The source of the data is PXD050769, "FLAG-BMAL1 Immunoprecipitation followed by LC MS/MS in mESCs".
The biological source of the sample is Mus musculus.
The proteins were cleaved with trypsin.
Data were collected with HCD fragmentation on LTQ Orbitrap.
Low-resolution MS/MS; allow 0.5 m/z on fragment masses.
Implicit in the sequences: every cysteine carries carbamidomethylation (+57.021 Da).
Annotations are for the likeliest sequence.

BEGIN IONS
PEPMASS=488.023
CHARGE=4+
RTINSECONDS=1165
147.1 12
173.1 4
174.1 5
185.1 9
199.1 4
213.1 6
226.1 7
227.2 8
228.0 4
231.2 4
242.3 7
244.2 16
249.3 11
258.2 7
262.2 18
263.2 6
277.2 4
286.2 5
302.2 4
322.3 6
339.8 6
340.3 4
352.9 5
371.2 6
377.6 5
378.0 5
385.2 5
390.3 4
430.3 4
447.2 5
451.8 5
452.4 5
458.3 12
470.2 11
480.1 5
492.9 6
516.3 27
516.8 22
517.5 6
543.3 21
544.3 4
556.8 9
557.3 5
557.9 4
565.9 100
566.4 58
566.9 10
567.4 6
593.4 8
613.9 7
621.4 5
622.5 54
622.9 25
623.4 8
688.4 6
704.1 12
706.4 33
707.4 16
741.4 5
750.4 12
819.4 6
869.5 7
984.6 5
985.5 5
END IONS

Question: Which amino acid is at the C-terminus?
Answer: K, lysine.

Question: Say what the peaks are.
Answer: y1 +K at 147.1, y2 +D at 262.2, y3 +K at 390.3, y4++ +A at 231.2, y8++ at 451.8, y9++ +E at 516.3, y10++ +V at 565.9, y11++ +I at 622.5, y12++ +Y at 704.1, b2 +LK at 242.3, b3 +E at 371.2, b5 +TA at 543.3, b6 +Y at 706.4, b7 +I at 819.4, y2-H2O at 244.2, y10-H2O++ at 556.8, b6-H2O at 688.4, b10-H2O++ at 593.4, b6 iso1 at 707.4

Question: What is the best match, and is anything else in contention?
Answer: LKETAYIVERPSTAKDK
Certainty: almost certain, 99%
Other candidates: n/a

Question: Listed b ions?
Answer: b2, b3, b5, b6 and b7.

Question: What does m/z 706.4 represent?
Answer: m/z 706.4 is identified as b6, representing the first 6 residues (LKETAY), charge 1+.

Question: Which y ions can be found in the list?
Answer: y1, y2, y3, y4, y8, y9, y10, y11 and y12.